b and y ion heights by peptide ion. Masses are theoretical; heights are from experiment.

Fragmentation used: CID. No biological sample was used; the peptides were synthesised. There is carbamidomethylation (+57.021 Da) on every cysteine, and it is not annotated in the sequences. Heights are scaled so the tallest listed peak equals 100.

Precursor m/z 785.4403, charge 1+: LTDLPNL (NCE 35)
[
  246.145;2.00 y2
  330.166;4.00 b3
  343.198;100.00 y3
  443.250;6.00 b4
  456.282;4.00 y4
  540.303;4.00 b5
  571.309;3.00 y5
  654.346;8.00 b6
  672.356;2.00 y6
]

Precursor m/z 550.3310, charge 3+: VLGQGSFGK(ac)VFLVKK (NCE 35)
[
  213.160;5.00 b2
  626.377;6.00 y11++
  690.406;2.00 y12++
  718.917;100.00 y13++
  775.459;9.00 y14++
]

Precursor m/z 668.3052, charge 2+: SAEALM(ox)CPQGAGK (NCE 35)
[
  204.134;20.00 y2
  275.171;8.00 y3
  288.119;8.00 b3
  332.193;28.00 y4
  359.156;15.00 b4
  432.689;4.00 y8++
  460.251;3.00 y5
  472.240;21.00 b5
  489.231;6.00 y9++
  524.749;23.00 y10++
  557.304;52.00 y6
  589.271;45.00 y11++
  619.276;39.99 b6
  624.789;4.00 y12++
  717.335;93.99 y7
  779.306;29.00 b7
  864.370;100.00 y8
  876.359;2.00 b8
  977.454;40.99 y9
  1004.418;27.00 b9
  1048.491;30.00 y10
  1061.439;11.00 b10
  1132.476;79.00 b11
  1177.534;2.00 y11
  1189.498;9.00 b12
]